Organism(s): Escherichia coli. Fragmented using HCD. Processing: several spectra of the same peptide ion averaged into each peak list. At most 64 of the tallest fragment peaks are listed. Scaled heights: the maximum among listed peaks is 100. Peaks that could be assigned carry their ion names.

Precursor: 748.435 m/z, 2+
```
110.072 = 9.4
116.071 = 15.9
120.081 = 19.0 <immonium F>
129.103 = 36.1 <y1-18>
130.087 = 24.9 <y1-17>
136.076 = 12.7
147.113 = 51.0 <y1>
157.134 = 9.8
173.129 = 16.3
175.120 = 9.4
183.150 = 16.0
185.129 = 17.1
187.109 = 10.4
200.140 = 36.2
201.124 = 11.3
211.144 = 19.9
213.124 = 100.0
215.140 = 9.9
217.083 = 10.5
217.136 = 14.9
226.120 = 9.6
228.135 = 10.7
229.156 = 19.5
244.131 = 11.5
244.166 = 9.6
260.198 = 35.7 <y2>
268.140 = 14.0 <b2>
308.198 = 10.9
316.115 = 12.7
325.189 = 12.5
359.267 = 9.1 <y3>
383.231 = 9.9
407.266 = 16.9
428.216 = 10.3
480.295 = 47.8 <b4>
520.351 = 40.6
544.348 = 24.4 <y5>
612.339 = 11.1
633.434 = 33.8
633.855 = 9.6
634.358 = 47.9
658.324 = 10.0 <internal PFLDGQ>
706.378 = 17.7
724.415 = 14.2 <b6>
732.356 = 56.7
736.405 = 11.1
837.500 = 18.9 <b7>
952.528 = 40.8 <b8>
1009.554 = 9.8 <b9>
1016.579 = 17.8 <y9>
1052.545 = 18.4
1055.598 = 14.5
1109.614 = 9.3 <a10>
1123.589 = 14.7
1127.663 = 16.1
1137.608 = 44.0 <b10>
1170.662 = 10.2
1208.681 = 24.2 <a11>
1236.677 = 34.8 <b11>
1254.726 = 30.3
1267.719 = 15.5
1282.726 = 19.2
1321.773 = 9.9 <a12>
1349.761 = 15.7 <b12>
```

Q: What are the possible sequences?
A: E(pyro)RLVPFLDGQVIK
Certainty: 99%

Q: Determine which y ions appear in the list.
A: y1, y2, y3, y5 and y9.